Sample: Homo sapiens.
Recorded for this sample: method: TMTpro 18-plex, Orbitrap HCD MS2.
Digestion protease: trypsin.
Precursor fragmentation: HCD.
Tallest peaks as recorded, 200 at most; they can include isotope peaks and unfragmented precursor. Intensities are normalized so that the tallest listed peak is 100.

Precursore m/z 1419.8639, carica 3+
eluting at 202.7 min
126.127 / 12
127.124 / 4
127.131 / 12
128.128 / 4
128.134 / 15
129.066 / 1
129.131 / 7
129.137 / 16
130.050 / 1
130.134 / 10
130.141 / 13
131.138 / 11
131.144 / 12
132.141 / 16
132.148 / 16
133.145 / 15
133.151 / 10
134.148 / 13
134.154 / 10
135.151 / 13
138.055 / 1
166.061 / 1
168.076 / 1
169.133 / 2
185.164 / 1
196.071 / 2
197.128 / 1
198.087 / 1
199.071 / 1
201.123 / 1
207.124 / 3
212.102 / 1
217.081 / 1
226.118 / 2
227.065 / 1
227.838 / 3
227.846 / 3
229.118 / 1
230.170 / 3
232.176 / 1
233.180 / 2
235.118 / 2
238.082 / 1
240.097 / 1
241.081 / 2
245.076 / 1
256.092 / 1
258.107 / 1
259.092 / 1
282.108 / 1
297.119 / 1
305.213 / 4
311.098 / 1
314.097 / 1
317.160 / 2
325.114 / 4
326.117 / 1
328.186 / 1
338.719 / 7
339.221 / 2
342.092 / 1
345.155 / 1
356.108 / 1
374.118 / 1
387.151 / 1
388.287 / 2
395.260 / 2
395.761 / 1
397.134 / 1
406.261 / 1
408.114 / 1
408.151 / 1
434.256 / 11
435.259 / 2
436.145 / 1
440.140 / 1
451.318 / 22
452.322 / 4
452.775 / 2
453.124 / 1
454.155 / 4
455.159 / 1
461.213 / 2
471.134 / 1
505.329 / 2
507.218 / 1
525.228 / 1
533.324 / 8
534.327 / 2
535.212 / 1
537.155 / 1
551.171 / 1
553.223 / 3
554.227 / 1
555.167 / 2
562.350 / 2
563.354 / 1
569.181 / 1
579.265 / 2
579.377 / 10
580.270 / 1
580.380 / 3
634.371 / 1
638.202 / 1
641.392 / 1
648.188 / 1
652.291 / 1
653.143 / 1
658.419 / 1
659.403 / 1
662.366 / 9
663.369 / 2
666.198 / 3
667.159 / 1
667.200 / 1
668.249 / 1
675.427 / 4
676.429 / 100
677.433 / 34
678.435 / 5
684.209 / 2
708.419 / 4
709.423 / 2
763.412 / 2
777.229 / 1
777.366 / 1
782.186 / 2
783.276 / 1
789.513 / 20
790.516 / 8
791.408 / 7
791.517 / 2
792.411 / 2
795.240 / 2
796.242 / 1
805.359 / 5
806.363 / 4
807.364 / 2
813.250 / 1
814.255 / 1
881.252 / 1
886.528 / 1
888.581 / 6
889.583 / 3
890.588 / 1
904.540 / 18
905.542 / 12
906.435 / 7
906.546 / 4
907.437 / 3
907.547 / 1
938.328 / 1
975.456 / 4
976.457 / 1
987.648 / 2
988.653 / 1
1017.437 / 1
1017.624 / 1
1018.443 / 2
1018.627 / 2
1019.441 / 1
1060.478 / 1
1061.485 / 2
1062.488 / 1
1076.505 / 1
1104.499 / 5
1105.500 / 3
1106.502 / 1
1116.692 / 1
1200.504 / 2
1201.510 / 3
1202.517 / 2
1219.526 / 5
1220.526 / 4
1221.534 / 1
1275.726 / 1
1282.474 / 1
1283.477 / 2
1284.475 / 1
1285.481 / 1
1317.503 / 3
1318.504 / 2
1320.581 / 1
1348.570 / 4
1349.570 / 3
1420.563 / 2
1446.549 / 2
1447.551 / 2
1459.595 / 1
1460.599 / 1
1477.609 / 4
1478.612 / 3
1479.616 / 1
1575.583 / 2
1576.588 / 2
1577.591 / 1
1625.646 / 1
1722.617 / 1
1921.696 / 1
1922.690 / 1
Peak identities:
m/z 676.429: y3+
m/z 677.433: y3+ M+1
m/z 451.318: y1+
m/z 789.513: y4+
m/z 129.137: reporter
m/z 132.141: reporter
m/z 132.148: reporter
m/z 128.134: reporter
m/z 133.145: reporter
m/z 135.151: reporter
m/z 134.148: reporter
m/z 130.141: reporter
m/z 126.127: reporter
m/z 127.131: reporter
m/z 131.144: reporter
m/z 131.138: reporter
m/z 434.256: b1+
m/z 134.154: reporter
m/z 133.151: reporter
m/z 130.134: reporter
m/z 579.377: y2+
m/z 662.366: b3+
m/z 790.516: y4+ M+1
m/z 533.324: b2+
m/z 338.719: y3++
m/z 129.131: reporter
m/z 906.435: b5+
m/z 791.408: b4+
m/z 888.581: y5+
m/z 678.435: y3+ M+2
m/z 1104.499: b7-H3PO4+
m/z 1219.526: b8-H3PO4+
m/z 127.124: reporter
m/z 452.322: y1+ M+1
m/z 128.128: reporter
m/z 1348.570: b9-H3PO4+
m/z 1477.609: b10-H3PO4+
m/z 305.213: tag ion
m/z 1220.526: b8-H3PO4+ M+1
m/z 975.456: b6-H3PO4+
m/z 889.583: y5+ M+1
m/z 1317.503: b8+
m/z 1105.500: b7-H3PO4+ M+1
m/z 907.437: b5+ M+1
m/z 580.380: y2+ M+1
m/z 1478.612: b10-H3PO4+ M+1
m/z 1349.570: b9-H3PO4+ M+1
m/z 792.411: b4+ M+1
m/z 562.350: y2-NH3+
m/z 1446.549: b9+
m/z 435.259: b1+ M+1
m/z 987.648: y6+
m/z 1575.583: b10+
m/z 241.081: EE-H2O internal
m/z 1576.588: b10+ M+1
m/z 395.260: y4++
m/z 1318.504: b8+ M+1
m/z 663.369: b3+ M+1
m/z 1447.551: b9+ M+1
m/z 226.118: PQ internal
m/z 534.327: b2+ M+1
m/z 339.221: y3++ M+1
m/z 791.517: y4+ M+2
m/z 505.329: a2+
m/z 763.412: a4+
m/z 259.092: EE internal
m/z 1221.534: b8-H3PO4+ M+2
m/z 229.118: VE internal
m/z 406.261: a1+
m/z 976.457: b6-H3PO4+ M+1
m/z 1479.616: b10-H3PO4+ M+2
m/z 658.419: y3-H2O+
m/z 1722.617: b11+
m/z 245.076: ED internal
m/z 1577.591: b10+ M+2
m/z 988.653: y6+ M+1
m/z 1106.502: b7-H3PO4+ M+2
m/z 659.403: y3-NH3+
m/z 634.371: a3+
m/z 328.186: EVV internal
m/z 1116.692: y7+
m/z 201.123: VE-CO internal
m/z 356.108: EED-H2O internal
m/z 563.354: y2-NH3+ M+1
m/z 890.588: y5+ M+2
m/z 395.761: y4++ M+1
m/z 227.065: ED-H2O internal
m/z 374.118: EED internal
m/z 217.081: ED-CO internal
Peptide candidates:
1. (tmtpro)-EVEEDS(ph)EDEEM(ox)S(ph)EDEEDDS(ph)S(ph)GEEVVIPQK(tmtpro), probability 98%
Mods: a TMTpro tag on the N-terminus, phosphorylation on S6, oxidation on M11, phosphorylation on S12, phosphorylation on S19, phosphorylation on S20 and a TMTpro tag on K29
Formula: C147[13C]14H255N33[15N]4O86P4S
Error: -1.0 ppm
Intensity explained: 75%
Bond coverage: 16 of 28
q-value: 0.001
From protein: Nucleolin (NCL, P19338)
Protein positions: 23-51
Organism: Homo sapiens
Order not shown by the fragments: S6-D8, S12-E22